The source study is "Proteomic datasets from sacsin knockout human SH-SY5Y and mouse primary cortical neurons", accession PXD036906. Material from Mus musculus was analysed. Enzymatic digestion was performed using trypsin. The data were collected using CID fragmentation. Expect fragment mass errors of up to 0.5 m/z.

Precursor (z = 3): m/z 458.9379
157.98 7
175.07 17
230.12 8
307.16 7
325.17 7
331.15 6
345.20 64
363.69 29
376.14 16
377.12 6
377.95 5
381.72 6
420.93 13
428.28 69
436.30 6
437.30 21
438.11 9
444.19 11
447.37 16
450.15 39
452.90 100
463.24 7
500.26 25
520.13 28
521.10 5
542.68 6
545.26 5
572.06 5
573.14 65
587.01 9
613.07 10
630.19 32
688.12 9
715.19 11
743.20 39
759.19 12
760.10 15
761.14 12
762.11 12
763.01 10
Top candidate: [+229.1629]-SAPQIEGSK[+229.1629] - confident
Calculated mass: 1373.7920 Da
Error: -0.1 ppm
Observed mass: 1373.792 Da
Residues whose order the peaks leave open: S1-Q4
Peak annotations: 452.90 (prec-H2O+++); 428.28 (b6++); 363.69 (b5++); 520.13 (y3); 500.26 (b8++); 376.14 (y1); 613.07 (b4); 463.24 (y2); 307.16 (b4++); 325.17 (y4++); 381.72 (y5++); 521.10 (y3 isotope)